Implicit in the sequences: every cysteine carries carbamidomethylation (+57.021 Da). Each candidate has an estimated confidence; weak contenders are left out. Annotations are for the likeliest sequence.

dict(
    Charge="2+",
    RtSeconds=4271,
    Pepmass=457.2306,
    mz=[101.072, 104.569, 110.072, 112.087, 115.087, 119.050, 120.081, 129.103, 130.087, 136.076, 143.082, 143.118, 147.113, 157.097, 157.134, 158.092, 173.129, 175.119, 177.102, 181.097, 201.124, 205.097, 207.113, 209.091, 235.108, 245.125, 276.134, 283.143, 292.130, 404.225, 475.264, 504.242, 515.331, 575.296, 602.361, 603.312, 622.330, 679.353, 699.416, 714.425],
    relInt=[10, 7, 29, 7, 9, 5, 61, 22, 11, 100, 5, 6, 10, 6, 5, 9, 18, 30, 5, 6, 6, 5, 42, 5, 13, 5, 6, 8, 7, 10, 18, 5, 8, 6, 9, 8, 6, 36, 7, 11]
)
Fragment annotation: y1 +R 175.119, y4 +AAS 404.225, y5 +A 475.264, y6 +F 622.330, y7 +G 679.353, b2 +AY 235.108, b3 +G 292.130, y1-NH3 158.092, y2-NH3 245.125, a2 207.113, int. AA-CO 115.087, int. AA 143.082, int. GF-CO 177.102, int. GF 205.097, int. GFA 276.134, imm R-NH3 112.087, imm F 120.081, imm Y 136.076
Putative peptide: AYGFAAASR
Match confidence: confident
Runners-up: n/a
Mods: none; Calculated mass: 912.4454 Da; Protein match: Penicillin-binding protein 1A (L490_4924, A0ABR4RFP3); Protein positions: 193-201; Species: Bordetella bronchiseptica; Residues the ladder does not order: A1-Y2, A6-S8

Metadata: Organism(s): Bordetella bronchiseptica. Sample details: material: cells; medium: Stainer-Scholte medium. Proteolysis: trypsin. The instrument used was Q Exactive.